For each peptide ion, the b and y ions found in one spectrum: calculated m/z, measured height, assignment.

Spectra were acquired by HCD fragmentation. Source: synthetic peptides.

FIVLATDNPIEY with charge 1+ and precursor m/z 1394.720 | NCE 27
261.160 20 b2
311.124 7 y2
360.228 52 b3
424.208 3 y3
473.312 38 b4
521.261 100 y4
544.349 59 b5
635.304 41 y5
645.397 26 b6
750.330 4 y6
760.424 46 b7
851.378 18 y7
874.467 93 b8
922.415 20 y8
971.520 30 b9
1035.499 13 y9
1084.604 27 b10
1134.568 5 y10
1213.646 26 b11

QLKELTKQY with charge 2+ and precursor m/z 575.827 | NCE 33
182.081 68 y1
242.150 36 b2
310.140 100 y2
370.245 7 b3
421.261 68 b7^2+
438.235 73 y3
455.256 50 y7^2+
485.290 68 b8^2+
499.287 32 b4
511.798 14 y8^2+
539.282 45 y4
612.372 32 b5
652.366 41 y5
713.419 39 b6
781.409 43 y6
841.514 43 b7
909.504 98 y7
969.573 5 b8
1022.588 9 y8

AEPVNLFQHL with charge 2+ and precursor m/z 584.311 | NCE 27
201.087 13 b2
269.161 8 y2
298.140 2 b3
397.219 4 y3
484.272 100 y8^2+
544.288 10 y4
657.372 5 y5
771.415 29 y6
870.483 7 y7
967.536 27 y8

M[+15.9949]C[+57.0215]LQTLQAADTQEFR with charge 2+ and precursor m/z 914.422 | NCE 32
175.119 35 y1
308.073 100 b2
322.187 27 y2
421.157 67 b3
451.230 12 y3
549.216 11 b4
650.264 12 b5
680.336 83 y5
763.348 11 b6
795.363 29 y6
866.400 41 y7
937.437 68 y8
1065.496 71 y9
1178.580 47 y10
1279.628 64 y11
1407.686 36 y12

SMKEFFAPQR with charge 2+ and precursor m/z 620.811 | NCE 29
175.119 29 y1
219.080 4 b2
347.175 6 b3
383.206 9 y6^2+
400.230 31 y3
471.267 29 y4
476.217 38 b4
511.775 97 y8^2+
577.295 4 y9^2+
618.336 54 y5
623.286 13 b5
765.404 96 y6
770.354 3 b6
841.391 4 b7
894.447 100 y7
1022.542 28 y8

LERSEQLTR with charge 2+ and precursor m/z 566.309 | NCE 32
175.119 77 y1
243.134 18 b2
276.167 16 y2
372.188 6 b6^2+
389.251 5 y3
399.235 16 b3
428.730 5 b7^2+
445.246 100 y7^2+
479.254 10 b8^2+
486.267 5 b4
509.767 7 y8^2+
517.309 37 y4
615.310 32 b5
646.352 13 y5
733.384 62 y6
743.368 46 b6
856.452 37 b7
957.500 39 b8

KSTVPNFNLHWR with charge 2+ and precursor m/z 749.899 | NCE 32
175.119 7 y1
216.134 4 b2
317.182 3 b3
361.198 4 y2
416.250 9 b4
498.257 4 y3
542.278 11 y8^2+
591.812 1 y9^2+
611.341 2 y4
725.384 3 y5
872.453 4 y6
986.495 5 y7
1083.548 100 y8
1182.617 4 y9
1283.664 8 y10
1370.696 10 y11